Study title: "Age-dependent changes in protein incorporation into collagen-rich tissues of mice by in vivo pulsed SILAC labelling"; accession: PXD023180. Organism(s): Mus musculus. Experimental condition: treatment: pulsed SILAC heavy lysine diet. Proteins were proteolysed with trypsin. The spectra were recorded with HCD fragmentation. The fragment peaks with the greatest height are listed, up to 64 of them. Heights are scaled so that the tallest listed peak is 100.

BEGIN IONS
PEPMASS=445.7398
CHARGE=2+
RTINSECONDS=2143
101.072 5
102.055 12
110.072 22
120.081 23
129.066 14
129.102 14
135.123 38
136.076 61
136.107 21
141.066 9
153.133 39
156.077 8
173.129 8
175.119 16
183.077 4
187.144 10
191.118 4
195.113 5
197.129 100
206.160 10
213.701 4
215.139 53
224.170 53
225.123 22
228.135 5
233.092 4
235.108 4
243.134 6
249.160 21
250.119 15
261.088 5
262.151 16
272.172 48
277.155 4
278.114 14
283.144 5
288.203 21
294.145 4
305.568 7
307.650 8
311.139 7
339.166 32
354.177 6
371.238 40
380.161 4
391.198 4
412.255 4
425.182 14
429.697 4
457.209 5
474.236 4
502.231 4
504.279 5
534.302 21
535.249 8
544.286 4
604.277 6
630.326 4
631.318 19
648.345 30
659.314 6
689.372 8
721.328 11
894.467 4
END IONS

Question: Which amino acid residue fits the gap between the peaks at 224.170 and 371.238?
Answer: That is a gap of 147.068, so it matches phenylalanine (F) (residue mass 147.068).

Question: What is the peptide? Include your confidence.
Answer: ELNYFAK[+6.0201], probability 99%

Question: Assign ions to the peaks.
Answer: 136.076 is imm Y, 215.139 is a2, 224.170 is y2, 371.238 is y3, 153.133 is y1, 135.123 is y1-H2O, 339.166 is b3-H2O, 648.345 is y5, 120.081 is imm F, 225.123 is b2-H2O, 534.302 is y4, 136.107 is y1-NH3, 631.318 is y5-NH3, 250.119 is internal NY-CO, 425.182 is internal NYF, 278.114 is internal NY, 102.055 is a1, 206.160 is y2-H2O, 311.139 is internal YF, 243.134 is b2, 283.144 is internal YF-CO, 228.135 is internal LN, 391.198 is internal LNY, 502.231 is b4-H2O

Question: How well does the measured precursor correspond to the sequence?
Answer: The calculated m/z is 445.7393, so the error is +1.1 ppm.

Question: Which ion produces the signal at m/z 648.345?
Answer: m/z 648.345 is assigned as y5, that is, the last 5 residues (NYFAK), charge 1+.